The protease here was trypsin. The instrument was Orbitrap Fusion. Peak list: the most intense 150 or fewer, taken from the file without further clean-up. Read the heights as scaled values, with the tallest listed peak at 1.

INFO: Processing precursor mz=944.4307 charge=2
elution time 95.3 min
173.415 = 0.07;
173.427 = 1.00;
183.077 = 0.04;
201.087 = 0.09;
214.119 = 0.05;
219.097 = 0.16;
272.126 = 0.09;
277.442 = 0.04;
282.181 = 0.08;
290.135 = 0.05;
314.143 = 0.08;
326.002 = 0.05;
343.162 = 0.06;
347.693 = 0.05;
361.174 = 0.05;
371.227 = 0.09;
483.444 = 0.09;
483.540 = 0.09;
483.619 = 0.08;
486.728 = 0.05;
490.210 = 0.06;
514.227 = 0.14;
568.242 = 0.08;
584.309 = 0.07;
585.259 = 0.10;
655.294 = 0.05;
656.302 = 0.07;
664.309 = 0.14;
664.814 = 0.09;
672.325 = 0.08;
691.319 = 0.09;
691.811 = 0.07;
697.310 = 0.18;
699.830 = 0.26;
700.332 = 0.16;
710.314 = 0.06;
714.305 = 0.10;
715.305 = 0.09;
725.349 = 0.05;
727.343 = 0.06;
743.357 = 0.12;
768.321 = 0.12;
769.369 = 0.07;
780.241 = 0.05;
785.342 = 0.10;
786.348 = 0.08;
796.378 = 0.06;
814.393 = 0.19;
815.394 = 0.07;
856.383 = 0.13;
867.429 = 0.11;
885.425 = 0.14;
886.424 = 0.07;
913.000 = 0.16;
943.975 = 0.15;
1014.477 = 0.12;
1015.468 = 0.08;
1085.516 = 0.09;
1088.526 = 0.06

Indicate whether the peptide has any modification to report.
The answer is no.

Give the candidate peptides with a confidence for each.
VSLADGEAAAEANQAEAAAE
Confidence: 99%

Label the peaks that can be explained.
y2 +AE (219.097) | y3 +A (290.135) | y4 +A (361.174) | y5 +E (490.210) | b4 (371.227) | b7 +DGE (672.325) | b8 +A (743.357) | b9 +A (814.393) | b10 +A (885.425) | b11 +E (1014.477) | b12 +A (1085.516) | y2-H2O (201.087) | y3-H2O (272.126) | y4-H2O (343.162) | y8-H2O (785.342) | y9-H2O (856.383) | b3-H2O (282.181) | b8-H2O (725.349) | b9-H2O (796.378) | b10-H2O (867.429) | int(AAA) (214.119) | y8-H2O 13C (786.348) | b9 13C (815.394) | b10 13C (886.424)